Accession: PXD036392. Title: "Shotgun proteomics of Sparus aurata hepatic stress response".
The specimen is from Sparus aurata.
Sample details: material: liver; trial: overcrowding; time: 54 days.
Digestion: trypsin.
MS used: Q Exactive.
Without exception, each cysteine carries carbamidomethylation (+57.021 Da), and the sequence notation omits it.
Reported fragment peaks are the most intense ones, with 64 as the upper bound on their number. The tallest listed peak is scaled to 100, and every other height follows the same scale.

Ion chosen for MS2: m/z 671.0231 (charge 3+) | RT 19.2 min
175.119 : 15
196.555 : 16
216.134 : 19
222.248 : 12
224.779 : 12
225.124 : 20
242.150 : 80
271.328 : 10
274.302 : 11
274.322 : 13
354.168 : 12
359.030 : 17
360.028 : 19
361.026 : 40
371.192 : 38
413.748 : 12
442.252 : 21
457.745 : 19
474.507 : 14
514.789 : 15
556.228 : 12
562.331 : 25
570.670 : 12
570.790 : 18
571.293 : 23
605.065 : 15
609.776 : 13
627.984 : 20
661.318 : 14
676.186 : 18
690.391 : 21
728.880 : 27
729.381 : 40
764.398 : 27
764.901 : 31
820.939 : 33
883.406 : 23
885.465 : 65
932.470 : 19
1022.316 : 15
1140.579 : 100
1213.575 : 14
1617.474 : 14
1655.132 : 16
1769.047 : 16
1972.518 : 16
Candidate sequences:
  LQELATSKPESHQATSKR, 0.99
Calculated monoisotopic mass: 2010.0494 Da
Precursor error: -1.0 ppm
Intensity explained: 58%
Bond coverage: 9 of 17
Protein: Fatty acid synthase (FASN, A0A671VHI1)
Species: Sparus aurata
Precursor neutral mass: 2010.047 Da
Order not shown by the fragments: L1-Q2, T6-K8, P9-E10, S11-H12, A14-K17
Fragment annotation: 175.12: y1 +R, 562.33: y5, 690.39: y6 +Q, 457.75: y8++ +SH, 1140.58: y10 +PE, 570.79: y10++, 728.88: y13++ +TSK, 764.40: y14++ +A, 820.94: y15++ +L, 885.47: y16++ +E, 242.15: b2 +LQ, 371.19: b3 +E, 225.12: b2-NH3, 354.17: b3-NH3, 216.13: internal SK, 571.29: y10++ isotope, 729.38: y13++ isotope, 764.90: y14++ isotope